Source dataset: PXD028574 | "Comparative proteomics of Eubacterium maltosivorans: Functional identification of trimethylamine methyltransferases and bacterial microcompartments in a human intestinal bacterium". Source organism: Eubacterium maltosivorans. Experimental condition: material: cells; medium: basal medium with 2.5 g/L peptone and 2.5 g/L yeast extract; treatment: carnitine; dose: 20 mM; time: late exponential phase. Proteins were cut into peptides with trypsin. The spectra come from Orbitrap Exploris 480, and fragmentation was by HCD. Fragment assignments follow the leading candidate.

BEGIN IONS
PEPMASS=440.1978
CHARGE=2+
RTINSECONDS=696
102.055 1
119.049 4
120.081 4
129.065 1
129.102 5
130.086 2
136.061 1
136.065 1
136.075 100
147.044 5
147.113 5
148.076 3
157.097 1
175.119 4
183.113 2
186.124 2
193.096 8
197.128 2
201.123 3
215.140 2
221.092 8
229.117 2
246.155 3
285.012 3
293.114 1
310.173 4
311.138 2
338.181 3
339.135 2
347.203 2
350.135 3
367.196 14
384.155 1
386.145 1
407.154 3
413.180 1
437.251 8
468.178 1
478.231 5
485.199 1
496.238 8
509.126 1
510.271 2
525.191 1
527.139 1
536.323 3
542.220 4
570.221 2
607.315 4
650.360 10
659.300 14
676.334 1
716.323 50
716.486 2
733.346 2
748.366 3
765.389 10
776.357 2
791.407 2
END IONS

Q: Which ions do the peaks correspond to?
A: 147.11 y1 +K | 310.17 y2 +Y | 367.20 y3 +G | 496.24 y4 +E | 659.30 y5 +Y | 716.32 y6 +G | 221.09 b2 +YG | 384.16 b3 +Y | 570.22 b5 +EG | 129.10 y1-H2O | 130.09 y1-NH3 | 478.23 y4-H2O | 193.10 a2 | 542.22 a5 | 293.11 int YE | 350.14 int GYE | 407.15 int GYEG | 102.06 imm. E | 136.08 imm. Y

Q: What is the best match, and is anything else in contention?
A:
1. YGYEGYK	almost certain

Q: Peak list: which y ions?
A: y1, y2, y3, y4, y5 and y6.